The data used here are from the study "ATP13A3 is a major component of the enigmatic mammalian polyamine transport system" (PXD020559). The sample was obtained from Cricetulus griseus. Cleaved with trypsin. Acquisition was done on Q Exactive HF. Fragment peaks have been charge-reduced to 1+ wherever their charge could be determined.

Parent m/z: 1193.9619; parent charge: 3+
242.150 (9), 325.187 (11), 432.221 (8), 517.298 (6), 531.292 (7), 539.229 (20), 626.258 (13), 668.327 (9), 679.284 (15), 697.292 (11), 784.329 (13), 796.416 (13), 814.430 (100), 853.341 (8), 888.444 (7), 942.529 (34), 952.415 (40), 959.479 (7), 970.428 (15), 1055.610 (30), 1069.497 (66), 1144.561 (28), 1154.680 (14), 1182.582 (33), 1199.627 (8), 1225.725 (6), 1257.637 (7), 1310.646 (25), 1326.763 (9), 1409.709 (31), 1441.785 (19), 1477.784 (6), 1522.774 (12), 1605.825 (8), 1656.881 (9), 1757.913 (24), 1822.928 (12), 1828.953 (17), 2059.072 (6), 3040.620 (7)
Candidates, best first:
1. (ac)-MDLHSASSVVLQVLTQATSQDTAVLKPAEEQLK - secure, 99%
Modifications: acetylation on the N-terminus
Formula: C154H259N41O54S
Theoretical neutral mass: 3578.8502 Da
Error: +3.8 ppm
Bonds covered: 21 of 32
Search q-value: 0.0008
Order taken from the database: M1-H4, S8-V9, T15-Q16, S19-Q20, P27-E29, E30-K33
Ions assigned: 242.150 internal-LQ, 517.298 y(4), 539.229 b(4), 626.258 b(5), 668.327 internal-PAEEQL, 679.284 b(6)-H2O, 697.292 b(6), 784.329 b(7), 796.416 y(7)-H2O, 814.430 y(7), 853.341 b(8)-H2O, 942.529 y(8), 952.415 b(9)-H2O, 970.428 b(9), 1055.610 y(9), 1069.497 b(10), 1154.680 y(10), 1182.582 b(11), 1199.627 y(22)++, 1225.725 y(11), 1310.646 b(12), 1326.763 y(12), 1409.709 b(13), 1441.785 y(13), 1477.784 y(28)++, 1522.774 b(14), 1605.825 b(15)-H2O, 1656.881 y(15), 1757.913 y(16), 1822.928 b(17), 1828.953 y(17)